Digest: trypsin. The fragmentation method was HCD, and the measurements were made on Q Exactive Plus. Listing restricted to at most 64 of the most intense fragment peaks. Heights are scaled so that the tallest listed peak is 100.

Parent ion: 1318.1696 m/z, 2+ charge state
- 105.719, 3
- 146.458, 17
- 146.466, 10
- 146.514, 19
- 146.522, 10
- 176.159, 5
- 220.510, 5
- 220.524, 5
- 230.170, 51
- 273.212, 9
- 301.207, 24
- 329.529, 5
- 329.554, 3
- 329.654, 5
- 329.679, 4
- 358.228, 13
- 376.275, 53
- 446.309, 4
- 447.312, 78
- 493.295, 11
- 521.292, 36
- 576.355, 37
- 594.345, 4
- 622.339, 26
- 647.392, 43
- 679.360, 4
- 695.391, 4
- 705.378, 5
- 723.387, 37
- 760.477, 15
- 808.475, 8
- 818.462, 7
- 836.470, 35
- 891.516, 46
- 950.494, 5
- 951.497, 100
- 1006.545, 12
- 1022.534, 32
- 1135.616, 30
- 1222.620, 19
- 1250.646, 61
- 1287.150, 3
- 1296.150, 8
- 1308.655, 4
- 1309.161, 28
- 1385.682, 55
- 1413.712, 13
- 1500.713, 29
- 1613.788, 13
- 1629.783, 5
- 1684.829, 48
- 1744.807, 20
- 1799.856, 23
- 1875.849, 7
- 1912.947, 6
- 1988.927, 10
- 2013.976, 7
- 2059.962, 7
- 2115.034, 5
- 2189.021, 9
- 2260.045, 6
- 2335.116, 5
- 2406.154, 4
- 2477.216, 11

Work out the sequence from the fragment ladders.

Neutral precursor mass: 2634.325 Da, from m/z 1318.1696 at charge 2+.

From a start of water plus a proton (19.018), the y ions read from the C-terminal end:
y1 376.275: +357.257 = K(+229.16)
y2 447.312: +71.037 = A
y3 576.355: +129.043 = E
y4 647.392: +71.037 = A
y5 760.477: +113.085 = L/I
y6 891.516: +131.039 = M
y7 1006.545: +115.029 = D
y9 1222.620: +216.075 = a mass that would fit D + T, or E + S
y10 1385.682: +163.062 = Y
y12 1613.788: +228.106 = a mass that would fit D + L/I, or E + V, or M + P
y13 1684.829: +71.041 = A
y14 1799.856: +115.027 = D
y15 1912.947: +113.091 = L/I
y16 2013.976: +101.029 = T
y17 2115.034: +101.058 = T
y19 2335.116: +220.082 = a mass that would fit G + Y
Last y ion to MH+: 300.22 = A with the terminal +229.16

b ladder (N-terminus first), start = proton (1.007):
b1 301.207: +300.200 = A with the terminal +229.16
b2 358.228: +57.021 = G
b3 521.292: +163.064 = Y
b4 622.339: +101.047 = T
b5 723.387: +101.048 = T
b6 836.470: +113.083 = L/I
b7 951.497: +115.027 = D
b8 1022.534: +71.037 = A
b9 1135.616: +113.082 = L/I
b10 1250.646: +115.030 = D
b11 1413.712: +163.066 = Y
b13 1629.783: +216.071 = a mass that would fit D + T, or E + S
b14 1744.807: +115.024 = D
b15 1875.849: +131.042 = M
b16 1988.927: +113.078 = L/I
b17 2059.962: +71.035 = A
b18 2189.021: +129.059 = E
b19 2260.045: +71.024 = A
The gap from the last b ion to the whole peptide (MH+, less water) is 357.28, which corresponds to K(+229.16)

So far the sequence reads (+229.16)-AGYTTLDALDY[gap 216.071]DMLAEAK(+229.16), with masses in place of the unread parts. Mass does not tell L from I, so L stands for either.

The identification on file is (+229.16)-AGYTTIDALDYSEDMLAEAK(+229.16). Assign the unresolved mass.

SE weighs 216.075, for the gap of 216.071.
Total: 2634.314 Da calculated, 2634.325 Da from the precursor.

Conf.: 99%
Fragment annotation: 230.170 [intact tag], 273.212 [a1], 301.207 [b1], 358.228 [b2], 376.275 [y1], 447.312 [y2], 493.295 [a3], 521.292 [b3], 576.355 [y3], 594.345 [a4], 622.339 [b4], 647.392 [y4], 695.391 [a5], 705.378 [b5-H2O], 723.387 [b5], 760.477 [y5], 808.475 [a6], 818.462 [b6-H2O], 836.470 [b6], 891.516 [y6], 951.497 [b7], 1006.545 [y7], 1022.534 [b8], 1135.616 [b9], 1222.620 [y9], 1250.646 [b10], 1309.161 [precursor-H2O++], 1385.682 [y10], 1413.712 [b11], 1613.788 [y12], 1629.783 [b13], 1684.829 [y13], 1744.807 [b14], 1799.856 [y14], 1875.849 [b15], 1912.947 [y15], 1988.927 [b16], 2013.976 [y16], 2059.962 [b17], 2115.034 [y17], 2189.021 [b18], 2260.045 [b19], 2335.116 [y19]